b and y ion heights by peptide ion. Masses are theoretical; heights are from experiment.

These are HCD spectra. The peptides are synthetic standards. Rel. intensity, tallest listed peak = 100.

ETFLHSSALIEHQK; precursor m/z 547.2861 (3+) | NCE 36
147.113	14	y1
206.619	8	y3^2
231.098	13	b2
271.140	3	y4^2
275.171	57	y2
314.658	1	b5^2
327.682	23	y5^2
384.224	9	y6^2
401.690	1	b7^2
412.230	100	y3
419.743	2	y7^2
437.209	1	b8^2
463.259	3	y8^2
491.250	1	b4
493.751	2	b9^2
506.775	3	y9^2
541.273	96	y4
550.293	1	b10^2
575.304	39	y10^2
628.309	7	b5
631.846	6	y11^2
654.357	79	y5
683.344	1	b12^2
705.380	5	y12^2
715.341	4	b6
747.373	2	b13^2
755.904	2	y13^2
767.441	15	y6
802.373	4	b7
873.410	11	b8
925.510	12	y8
986.494	6	b9
1012.542	24	y9
1099.578	2	b10
1149.601	4	y10
1228.621	1	b11
1262.685	1	y11

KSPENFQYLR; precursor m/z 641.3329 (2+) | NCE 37
175.119	23	y1
216.134	9	b2
288.203	6	y2
363.700	1	y5^2
451.266	13	y3
533.769	28	y8^2
577.285	2	y9^2
579.325	16	y4
726.393	22	y5
840.436	65	y6
969.479	43	y7
1066.532	100	y8
1153.564	47	y9

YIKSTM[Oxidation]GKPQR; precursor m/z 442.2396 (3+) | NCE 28
175.119	11	y1
277.155	16	b2
400.230	34	y3
417.219	11	y7^2
460.735	26	y8^2
524.782	100	y9^2
581.324	26	y10^2
585.347	13	y5

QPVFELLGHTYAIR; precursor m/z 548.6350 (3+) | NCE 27
175.119	6	y1
288.203	1	y2
325.187	1	b3
359.240	5	y3
380.709	15	y6^2
409.219	29	y7^2
465.761	32	y8^2
511.277	1	b9^2
522.303	80	y4
586.825	75	y10^2
623.351	27	y5
660.359	100	y11^2
709.893	46	y12^2
758.420	3	y13^2
760.410	7	y6
817.432	23	y7
930.516	7	y8
1043.600	2	y9
1172.642	1	y10

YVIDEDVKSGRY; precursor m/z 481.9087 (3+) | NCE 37
182.081	1	y1
263.139	16	b2
305.669	11	y5^2
338.182	2	y2
355.203	13	y6^2
395.204	15	y3
412.717	11	y7^2
477.238	16	y8^2
482.236	100	y4
534.751	35	y9^2
591.293	16	y10^2
610.331	80	y5
640.828	2	y11^2
709.399	47	y6
824.426	30	y7
834.388	1	b7
953.469	23	y8
1068.496	45	y9
1181.580	2	y10

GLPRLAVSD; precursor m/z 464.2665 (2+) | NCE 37
134.045	68	y1
171.113	16	b2
221.077	100	y2
304.698	1	b6^2
320.145	1	y3
424.267	23	b4
537.351	53	b5
608.388	73	b6
660.367	4	y6
707.456	29	b7
757.420	97	y7
794.488	3	b8

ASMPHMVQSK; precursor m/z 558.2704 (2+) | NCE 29
147.113	8	y1
159.076	6	b2
234.145	10	y2
362.203	5	y3
365.189	33	y6^2
413.716	100	y7^2
461.272	8	y4
479.236	16	y8^2
522.752	10	y9^2
524.229	4	b5
592.312	18	y5
655.269	4	b6
729.371	16	y6
754.337	4	b7
826.424	69	y7
882.396	3	b8
957.464	4	y8
969.428	1	b9

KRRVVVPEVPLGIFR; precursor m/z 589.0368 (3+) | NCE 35
175.119	33	y1
221.156	4	b3^2
320.224	10	b5^2
322.187	2	y2
351.719	34	y6^2
369.758	13	b6^2
418.285	4	b7^2
482.806	78	b8^2
492.293	24	y4
514.300	7	y9^2
532.340	25	b9^2
580.867	6	b10^2
605.377	19	y5
637.409	3	b11^2
665.919	25	b12^2
702.430	100	y6
722.462	23	b13^2
738.510	5	b6
740.954	2	y13^2
795.996	6	b14^2
801.498	14	y7
930.541	9	y8
1027.594	25	y9
1063.673	4	b9

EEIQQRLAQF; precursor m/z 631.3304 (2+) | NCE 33
166.086	42	y1
259.092	100	b2
294.145	19	y2
365.182	3	y3
372.177	9	b3
392.701	5	b6^2
445.746	2	y7^2
449.243	2	b7^2
484.762	4	b8^2
500.235	3	b4
502.288	1	y8^2
628.294	2	b5
634.367	37	y5
762.426	71	y6
784.395	26	b6
890.484	94	y7
897.479	15	b7
968.516	51	b8
1003.568	48	y8
1096.575	9	b9
1132.611	2	y9

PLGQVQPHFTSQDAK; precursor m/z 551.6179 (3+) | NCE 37
147.113	90	y1
211.144	40	b2
218.150	82	y2
268.166	21	b3
333.177	19	y3
396.224	28	b4
467.225	14	y8^2
495.293	13	b5
515.751	22	y9^2
548.267	19	y5
623.351	8	b6
649.315	44	y6
721.855	15	y13^2
778.397	14	y14^2
796.384	41	y7
933.442	22	y8
1030.495	100	y9

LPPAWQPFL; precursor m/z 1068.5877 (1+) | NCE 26
211.144	4	b2
279.170	3	y2
308.197	1	b3
376.223	9	y3
379.234	5	b4
504.282	8	y4
565.313	14	b5
690.361	2	y5
693.372	100	b6
790.425	3	b7
858.451	9	y7
937.493	7	b8
955.504	22	y8

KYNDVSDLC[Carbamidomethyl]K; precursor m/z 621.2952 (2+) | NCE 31
147.113	34	y1
292.166	17	b2
307.143	72	y2
361.181	6	y6^2
406.208	5	b3
420.228	50	y3
521.235	20	b4
535.254	14	y4
557.248	2	y9^2
620.304	13	b5
622.286	54	y5
707.336	6	b6
721.355	41	y6
822.363	51	b7
836.382	30	y7
935.447	33	b8
950.425	100	y8
1095.478	13	b9
1113.488	92	y9

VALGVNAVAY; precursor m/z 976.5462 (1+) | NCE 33
171.113	22	b2
182.081	4	y1
284.197	10	b3
341.218	67	b4
440.287	27	b5
554.330	34	b6
625.367	100	b7
724.435	14	b8